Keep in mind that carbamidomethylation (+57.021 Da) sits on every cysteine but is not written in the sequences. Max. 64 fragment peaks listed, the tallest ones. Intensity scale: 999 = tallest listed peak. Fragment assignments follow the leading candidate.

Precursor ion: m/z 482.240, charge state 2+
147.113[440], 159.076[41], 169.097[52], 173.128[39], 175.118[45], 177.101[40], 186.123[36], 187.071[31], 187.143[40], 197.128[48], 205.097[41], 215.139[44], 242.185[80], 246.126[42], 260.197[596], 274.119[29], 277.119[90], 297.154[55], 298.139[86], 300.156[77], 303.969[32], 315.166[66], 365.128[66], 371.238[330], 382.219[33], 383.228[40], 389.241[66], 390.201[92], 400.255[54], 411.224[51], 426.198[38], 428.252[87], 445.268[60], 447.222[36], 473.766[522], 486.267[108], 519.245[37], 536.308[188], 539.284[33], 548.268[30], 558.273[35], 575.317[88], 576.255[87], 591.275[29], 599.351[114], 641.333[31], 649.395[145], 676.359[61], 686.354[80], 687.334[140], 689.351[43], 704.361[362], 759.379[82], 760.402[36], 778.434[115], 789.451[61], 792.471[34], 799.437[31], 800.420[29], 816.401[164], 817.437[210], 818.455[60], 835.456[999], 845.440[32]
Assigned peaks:
- y1, 175.12
- y3, 371.24
- y4, 486.27
- y5, 599.35
- y6, 759.38
- y7, 816.40
- b2, 205.10
- b3, 365.13
- a2, 177.10
Suggested sequence: FGCLDPVR
Probability: 90%
Modifications: only the fixed ones
Bonds covered: 6 of 7
Taxon: Bos taurus
Precursor neutral mass: 962.465 Da
Residues the ladder does not order: P6-V7
Probably mixed in: KGEIFELK (2+), giving y1 147.11, b2 186.12, y2 260.20, b3 315.17, y3 389.24, b4 428.25, y4 536.31, b5 575.32, y5 649.40, b6 704.36, y6 778.43, y7 835.46

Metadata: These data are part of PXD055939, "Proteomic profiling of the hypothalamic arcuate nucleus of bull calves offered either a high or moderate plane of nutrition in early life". The sample comes from Bos taurus. Sample details: material: hypothalamic arcuate nucleus. Digest: trypsin. Instrument = Q Exactive HF; fragmentation = HCD.